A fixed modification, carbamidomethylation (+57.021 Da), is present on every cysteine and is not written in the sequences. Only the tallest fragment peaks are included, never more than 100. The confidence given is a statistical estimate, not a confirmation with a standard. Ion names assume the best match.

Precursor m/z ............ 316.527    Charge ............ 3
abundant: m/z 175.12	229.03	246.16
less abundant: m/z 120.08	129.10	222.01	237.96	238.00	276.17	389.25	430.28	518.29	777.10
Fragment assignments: imm(F) at 120.08, y1 at 175.12, y2 at 246.16, b2 at 276.17, b3 at 389.25, y4 at 430.28, b4 at 518.29
Proposed peptides:
- KFIEIAAR, secure
PTMs: none
Intensity explained: 54%
Bond coverage: 5 of 7
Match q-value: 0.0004
Taxon: Homo sapiens
Order not shown by the fragments: K1-F2, I5-A6

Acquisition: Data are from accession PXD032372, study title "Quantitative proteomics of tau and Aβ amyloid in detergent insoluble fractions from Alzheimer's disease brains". The sample was sourced from Homo sapiens. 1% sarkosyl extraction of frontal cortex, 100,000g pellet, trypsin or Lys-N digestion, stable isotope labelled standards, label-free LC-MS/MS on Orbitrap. Sample conditions: material: frontal cortex; clinical group: Alzheimer's disease. Digestion of the proteins employed Lys-N. Instrument: Orbitrap Eclipse; fragmentation: HCD.